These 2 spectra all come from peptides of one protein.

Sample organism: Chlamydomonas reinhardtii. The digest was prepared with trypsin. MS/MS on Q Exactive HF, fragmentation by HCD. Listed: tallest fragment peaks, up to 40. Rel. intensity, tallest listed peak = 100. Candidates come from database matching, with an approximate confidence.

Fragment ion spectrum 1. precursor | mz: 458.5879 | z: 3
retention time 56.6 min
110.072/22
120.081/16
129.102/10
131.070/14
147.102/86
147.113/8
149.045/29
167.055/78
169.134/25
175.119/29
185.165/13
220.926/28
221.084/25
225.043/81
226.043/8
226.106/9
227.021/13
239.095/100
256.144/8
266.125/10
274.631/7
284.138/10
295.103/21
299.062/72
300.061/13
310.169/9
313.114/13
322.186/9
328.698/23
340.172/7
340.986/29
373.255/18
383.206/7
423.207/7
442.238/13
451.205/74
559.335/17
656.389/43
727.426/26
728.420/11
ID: HQGQPVAPWVVR (confidence 99%)
Identified fragments: 451.205 [b4], 656.389 [y5], 175.119 [y1], 727.426 [y6], 328.698 [y5^2], 110.072 [H immonium], 373.255 [y3], 559.335 [y4], 266.125 [b2], 226.106 [b4^2], 383.206 [internal PWV], 423.207 [a4], 274.631 [b5^2]

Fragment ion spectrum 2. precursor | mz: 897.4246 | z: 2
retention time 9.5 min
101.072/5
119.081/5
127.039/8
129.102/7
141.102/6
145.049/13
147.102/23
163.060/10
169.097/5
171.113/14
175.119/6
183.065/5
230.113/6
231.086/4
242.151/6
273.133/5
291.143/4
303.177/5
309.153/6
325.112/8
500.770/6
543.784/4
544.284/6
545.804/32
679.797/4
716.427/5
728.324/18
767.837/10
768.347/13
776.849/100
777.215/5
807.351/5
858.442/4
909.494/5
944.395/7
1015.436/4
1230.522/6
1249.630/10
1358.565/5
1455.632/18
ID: VAAPPGANTAHTNC(+57.02)EGAR (confidence 99%)
Identified fragments: 776.849 [y15^2], 728.324 [y14^2], 1455.632 [y14], 171.113 [b2], 768.347 [y15-17^2], 767.837 [y15-18^2], 944.395 [y8], 242.151 [b3], 175.119 [y1], 141.102 [internal AP-28], 1230.522 [y11], 303.177 [y3], 807.351 [y7], 169.097 [internal AP], 1358.565 [y13], 679.797 [y13^2], 1015.436 [y9]

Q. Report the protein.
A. Uncharacterized protein (CHLRE_16g665850v5, A0A2K3CTU9).

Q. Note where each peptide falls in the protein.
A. VAAPPGANTAHTNCEGAR (145-162), HQGQPVAPWVVR (181-192).

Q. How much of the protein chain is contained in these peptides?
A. Covered residues: 30/424 (7%).